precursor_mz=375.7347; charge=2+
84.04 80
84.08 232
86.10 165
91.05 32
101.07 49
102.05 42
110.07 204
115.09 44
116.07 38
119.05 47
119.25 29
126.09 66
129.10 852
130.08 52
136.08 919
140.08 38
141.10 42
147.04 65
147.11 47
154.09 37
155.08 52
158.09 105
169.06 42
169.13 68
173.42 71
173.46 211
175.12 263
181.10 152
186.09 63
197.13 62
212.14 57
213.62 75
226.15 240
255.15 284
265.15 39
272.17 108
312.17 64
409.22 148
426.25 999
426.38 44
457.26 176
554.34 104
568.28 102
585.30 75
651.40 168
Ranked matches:
- VPKPGPR (0.99)
Chemical formula: C34H59N11O8 | Error: +0.1 ppm | Share of listed intensity explained: 38% | Bonds covered: 5 of 6 | From protein: NADH dehydrogenase [ubiquinone] flavoprotein 2, mitochondrial (Ndufv2, Q9D6J6) | Location: 212-218 | Observed mass: 749.455 Da | Order taken from the database: P4-G5
Assignments: y4 426.25, y2-NH3 255.15, y1 175.12, imm. K-NH3 84.08, y6 651.40, y4-NH3 409.22, y2 272.17, y1-NH3 158.09, y5 554.34, a2 169.13, y3-NH3 312.17, b2 197.13

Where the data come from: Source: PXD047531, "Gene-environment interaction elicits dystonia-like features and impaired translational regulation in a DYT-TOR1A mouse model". Organism of origin: Mus musculus. The study tests whether a peripheral nerve crush injury triggers dystonia-like movement in mice carrying the DYT-TOR1A knock-in mutation, compared with wild-type mice. Cortex, striatum and cerebellum from injured and naive animals were profiled by proteomics as part of a multi-omic analysis. Conditions of this sample: material: cerebral cortex; treatment: naive (no nerve injury); fraction: 5. The proteins had been digested by trypsin. Fragmentation was carried out by HCD, with Orbitrap Fusion as the instrument.